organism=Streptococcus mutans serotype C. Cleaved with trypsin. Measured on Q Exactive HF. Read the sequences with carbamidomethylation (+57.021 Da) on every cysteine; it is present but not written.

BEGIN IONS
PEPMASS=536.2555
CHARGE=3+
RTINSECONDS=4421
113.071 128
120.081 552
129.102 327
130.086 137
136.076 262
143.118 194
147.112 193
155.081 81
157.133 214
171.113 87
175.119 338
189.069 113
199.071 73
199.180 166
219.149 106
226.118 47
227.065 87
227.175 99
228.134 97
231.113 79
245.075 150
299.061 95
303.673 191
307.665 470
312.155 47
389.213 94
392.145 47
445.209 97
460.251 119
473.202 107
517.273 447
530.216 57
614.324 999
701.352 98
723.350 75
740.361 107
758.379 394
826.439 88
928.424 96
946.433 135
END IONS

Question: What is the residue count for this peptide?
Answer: Residues: 16.

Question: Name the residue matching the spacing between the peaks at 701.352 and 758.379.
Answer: The interval measures 57.027 and matches glycine (G), residue mass 57.021.

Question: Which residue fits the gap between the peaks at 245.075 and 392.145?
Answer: The gap comes to 147.070. The residue that fits is phenylalanine (F), residue mass 147.068.

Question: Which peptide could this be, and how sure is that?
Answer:
* EDFVGIGMGSPGAVDR	0.99

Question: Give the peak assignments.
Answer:
175.119 y1+ +R
389.213 y3+ +VD
460.251 y4+ +A
517.273 y5+ +G
614.324 y6+ +P
307.665 y6++
701.352 y7+ +S
758.379 y8+ +G
445.209 y9++ +M
946.433 y10+ +G
245.075 b2+ +ED
392.145 b3+ +F
740.361 y8-H2O+
928.424 y10-H2O+
227.065 b2-H2O+
473.202 b4-H2O+
530.216 b5-H2O+
143.118 int(GI-CO)
155.081 int(PG)
171.113 int(GI)
189.069 int(GM)
226.118 int(PGA)
228.134 int(GIG)
120.081 immonium F

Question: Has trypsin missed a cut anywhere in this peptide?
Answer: None present.